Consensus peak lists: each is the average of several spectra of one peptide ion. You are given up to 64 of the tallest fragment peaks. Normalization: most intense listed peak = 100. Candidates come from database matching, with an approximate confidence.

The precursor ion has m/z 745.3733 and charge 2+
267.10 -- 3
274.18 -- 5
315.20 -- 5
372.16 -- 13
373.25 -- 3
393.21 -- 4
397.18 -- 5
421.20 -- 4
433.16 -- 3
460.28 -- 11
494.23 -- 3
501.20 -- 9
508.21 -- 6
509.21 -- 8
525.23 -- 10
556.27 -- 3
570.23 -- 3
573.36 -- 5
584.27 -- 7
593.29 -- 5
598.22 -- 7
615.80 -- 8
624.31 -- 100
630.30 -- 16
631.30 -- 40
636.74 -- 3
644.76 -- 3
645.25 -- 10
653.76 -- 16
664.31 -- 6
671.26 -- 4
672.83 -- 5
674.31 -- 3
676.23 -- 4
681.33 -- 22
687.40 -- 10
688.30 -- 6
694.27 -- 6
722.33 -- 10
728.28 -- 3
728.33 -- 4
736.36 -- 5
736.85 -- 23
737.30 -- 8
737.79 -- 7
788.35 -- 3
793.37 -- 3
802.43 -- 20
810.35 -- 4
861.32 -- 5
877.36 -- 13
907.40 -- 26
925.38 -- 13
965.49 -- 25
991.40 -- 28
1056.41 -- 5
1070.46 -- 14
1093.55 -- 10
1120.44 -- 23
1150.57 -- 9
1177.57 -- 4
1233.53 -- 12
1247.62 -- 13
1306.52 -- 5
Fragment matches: y2+ (274.18) | y3+ (373.25) | y4+ (460.28) | y5+ (573.36) | y6+ (687.40) | y7+ (802.43) | y8+ (965.49) | y9+ (1093.55) | y10+ (1150.57) | y11+ (1247.62) | y11++ (624.31) | y12++ (681.33) | b5+ (397.18) | b6+ (525.23) | b7+ (688.30) | y7-NH3++ (393.21) | y11-NH3++ (615.80) | y12-NH3++ (672.83) | b6-NH3+ (508.21) | b7-NH3+ (671.26) | precursor-H2O++ (736.36) | precursor-NH3++ (736.85)
Possible sequences:
1. GANPGQYDNISVVR: near certain, 99%
Formula: C63H100N20O22
Monoisotopic mass: 1488.7321 Da
Intensity explained: 45%
Cleavages seen: 11 of 13
Source protein: tRNA (guanine-N(7)-)-methyltransferase (B6SHG7)
Position in protein: 116-129
Stretches of unproven order: G1-A2, V13-R14

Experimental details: The sample analysed here came from Zea mays. Which fragmentation method? CID.